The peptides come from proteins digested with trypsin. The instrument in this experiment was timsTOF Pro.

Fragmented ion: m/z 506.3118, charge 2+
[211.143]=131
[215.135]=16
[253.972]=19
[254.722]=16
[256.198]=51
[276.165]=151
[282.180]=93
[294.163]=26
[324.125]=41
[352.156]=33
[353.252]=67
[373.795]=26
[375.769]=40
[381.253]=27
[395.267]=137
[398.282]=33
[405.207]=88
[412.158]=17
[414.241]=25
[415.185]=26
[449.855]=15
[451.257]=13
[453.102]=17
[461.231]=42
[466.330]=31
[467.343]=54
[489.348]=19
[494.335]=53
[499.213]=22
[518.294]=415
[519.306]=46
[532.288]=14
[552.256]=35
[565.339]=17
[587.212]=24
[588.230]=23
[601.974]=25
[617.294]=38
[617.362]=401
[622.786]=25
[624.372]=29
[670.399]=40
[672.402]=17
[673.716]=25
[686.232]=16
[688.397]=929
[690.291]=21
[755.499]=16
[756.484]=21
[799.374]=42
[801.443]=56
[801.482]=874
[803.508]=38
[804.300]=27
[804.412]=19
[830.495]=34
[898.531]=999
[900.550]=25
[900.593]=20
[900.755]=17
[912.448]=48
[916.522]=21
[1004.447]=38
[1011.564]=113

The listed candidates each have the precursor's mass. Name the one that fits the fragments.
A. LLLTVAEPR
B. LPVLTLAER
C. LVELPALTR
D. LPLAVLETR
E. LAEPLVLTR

The answer is D.

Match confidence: 99%
Fragment matches:
211.143 → b2
276.165 → y2
282.180 → internal PLA
395.267 → b4
405.207 → y3
494.335 → b5
518.294 → y4
617.362 → y5
670.399 → y6-18
688.397 → y6
801.482 → y7
898.531 → y8